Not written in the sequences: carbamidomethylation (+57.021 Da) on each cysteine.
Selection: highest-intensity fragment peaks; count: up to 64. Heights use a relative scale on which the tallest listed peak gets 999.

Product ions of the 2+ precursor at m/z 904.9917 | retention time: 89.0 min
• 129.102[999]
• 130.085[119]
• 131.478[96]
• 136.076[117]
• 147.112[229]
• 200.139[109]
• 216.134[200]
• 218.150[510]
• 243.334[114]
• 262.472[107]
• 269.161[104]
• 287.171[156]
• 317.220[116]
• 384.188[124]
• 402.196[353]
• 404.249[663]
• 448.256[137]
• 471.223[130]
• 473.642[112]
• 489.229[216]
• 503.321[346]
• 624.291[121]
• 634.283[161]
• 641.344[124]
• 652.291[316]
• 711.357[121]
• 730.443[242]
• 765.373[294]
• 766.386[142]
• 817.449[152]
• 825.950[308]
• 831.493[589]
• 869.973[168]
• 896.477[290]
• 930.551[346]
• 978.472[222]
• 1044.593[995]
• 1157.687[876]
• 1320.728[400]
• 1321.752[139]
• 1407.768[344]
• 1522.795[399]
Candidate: ASKDSYLNVTNIVSVAK (near certain, 99%)
Molecular formula: C79H133N21O27
Mass error: +0.5 ppm
Explained intensity: 88%
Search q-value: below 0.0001
Protein's organism: Bacillus atrophaeus
Observed mass: 1807.969 Da
Order not shown by the fragments: A1-S2, N11-I12
Identified fragments: y1-H2O 129.102; y1-NH3 130.085; imm. Y 136.076; y1 147.112; y2-H2O 200.139; int(SK) 216.134; y2 218.150; b3-H2O 269.161; b3 287.171; y3 317.220; b4-H2O 384.188; b4 402.196; y4 404.249; b5-H2O 471.223; b5 489.229; y5 503.321; b6-H2O 634.283; b6 652.291; y7 730.443; b7 765.373; y15-NH3++ 817.449; y15++ 825.950; y8 831.493; precursor-NH3++ 896.477; y9 930.551; b9 978.472; y10 1044.593; y11 1157.687; y12 1320.728; y13 1407.768; y14 1522.795

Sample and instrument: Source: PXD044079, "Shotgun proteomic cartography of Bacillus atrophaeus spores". The sample was prepared from Bacillus atrophaeus ATCC 9372. Sample details: strain: ATCC 9372; material: spores; extract: SDS-PAGE single band, trypsin digest. Protease: trypsin. These spectra were measured on Q Exactive HF.